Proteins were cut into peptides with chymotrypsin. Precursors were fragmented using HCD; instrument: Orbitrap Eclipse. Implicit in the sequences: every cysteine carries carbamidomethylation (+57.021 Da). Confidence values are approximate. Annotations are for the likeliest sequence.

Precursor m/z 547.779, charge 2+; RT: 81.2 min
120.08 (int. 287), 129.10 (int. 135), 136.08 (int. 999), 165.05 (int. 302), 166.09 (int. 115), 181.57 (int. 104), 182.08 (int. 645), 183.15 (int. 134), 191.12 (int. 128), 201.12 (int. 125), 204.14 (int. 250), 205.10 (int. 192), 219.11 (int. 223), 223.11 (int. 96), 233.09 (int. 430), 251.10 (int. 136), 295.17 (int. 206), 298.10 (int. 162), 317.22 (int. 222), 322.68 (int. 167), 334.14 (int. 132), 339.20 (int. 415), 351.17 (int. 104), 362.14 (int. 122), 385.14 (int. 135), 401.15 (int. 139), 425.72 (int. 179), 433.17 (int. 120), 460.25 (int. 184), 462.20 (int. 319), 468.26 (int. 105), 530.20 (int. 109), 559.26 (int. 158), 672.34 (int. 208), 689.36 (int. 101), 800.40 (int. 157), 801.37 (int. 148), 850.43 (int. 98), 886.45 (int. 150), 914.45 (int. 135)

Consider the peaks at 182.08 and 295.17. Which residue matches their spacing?
Taking the difference yields 113.09, in agreement with leucine or isoleucine (L/I), residue mass 113.08.

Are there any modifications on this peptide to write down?
Modifications to report: none.

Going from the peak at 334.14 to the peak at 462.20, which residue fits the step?
A residue mass of 128.06, that of glutamine (Q), matches the observed gap of 128.06.

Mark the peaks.
182.08 y1 +Y; 295.17 y2 +I; 219.11 b2 +FA; 334.14 b3 +D; 462.20 b4 +Q; 559.26 b5 +P; 672.34 b6 +I; 800.40 b7 +Q; 191.12 a2; 339.20 internal QPI; 120.08 imm. F; 136.08 imm. Y

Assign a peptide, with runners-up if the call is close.
FADQPIQIY - 99%

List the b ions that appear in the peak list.
b2, b3, b4, b5, b6 and b7.

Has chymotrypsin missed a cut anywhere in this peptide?
Missed cleavages: 1; C-terminal to F1.